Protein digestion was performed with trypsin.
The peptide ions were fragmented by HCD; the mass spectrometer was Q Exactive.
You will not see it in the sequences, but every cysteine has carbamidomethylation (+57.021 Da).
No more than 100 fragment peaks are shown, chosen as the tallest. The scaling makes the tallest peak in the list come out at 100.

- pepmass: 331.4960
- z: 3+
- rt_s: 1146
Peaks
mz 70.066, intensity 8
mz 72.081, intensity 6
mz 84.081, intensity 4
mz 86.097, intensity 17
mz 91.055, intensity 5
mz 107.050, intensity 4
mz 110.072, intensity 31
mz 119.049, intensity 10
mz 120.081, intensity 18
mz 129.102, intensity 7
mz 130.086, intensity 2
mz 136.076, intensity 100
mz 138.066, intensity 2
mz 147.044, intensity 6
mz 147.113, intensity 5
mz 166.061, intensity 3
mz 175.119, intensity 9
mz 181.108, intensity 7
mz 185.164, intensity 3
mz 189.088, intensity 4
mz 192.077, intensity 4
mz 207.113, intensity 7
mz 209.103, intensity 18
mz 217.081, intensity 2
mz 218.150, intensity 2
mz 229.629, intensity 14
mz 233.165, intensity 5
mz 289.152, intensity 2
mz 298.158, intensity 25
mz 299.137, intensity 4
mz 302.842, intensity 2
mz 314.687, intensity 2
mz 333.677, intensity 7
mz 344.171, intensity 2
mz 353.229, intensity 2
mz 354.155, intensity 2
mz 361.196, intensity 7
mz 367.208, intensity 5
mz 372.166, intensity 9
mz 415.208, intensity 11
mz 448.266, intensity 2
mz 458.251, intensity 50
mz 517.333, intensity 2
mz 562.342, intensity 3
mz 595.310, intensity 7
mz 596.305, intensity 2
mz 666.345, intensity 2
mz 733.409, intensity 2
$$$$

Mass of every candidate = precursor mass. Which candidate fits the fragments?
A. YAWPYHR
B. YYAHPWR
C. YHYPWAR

Choice B, YYAHPWR. For the b and y ions, the match counts are 2 for A, 9 for B and 2 for C.

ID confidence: confident
Marked peaks:
imm P: 70.07
imm H: 110.07
imm Y: 136.08
y1: 175.12
internal-AH-CO: 181.11
internal-AH: 209.10
y3²⁺: 229.63
y4²⁺: 298.16
a2: 299.14
y5²⁺: 333.68
y2-NH3: 344.17
y2: 361.20
internal-YAH: 372.17
y6²⁺: 415.21
y3: 458.25
y4: 595.31
y5: 666.35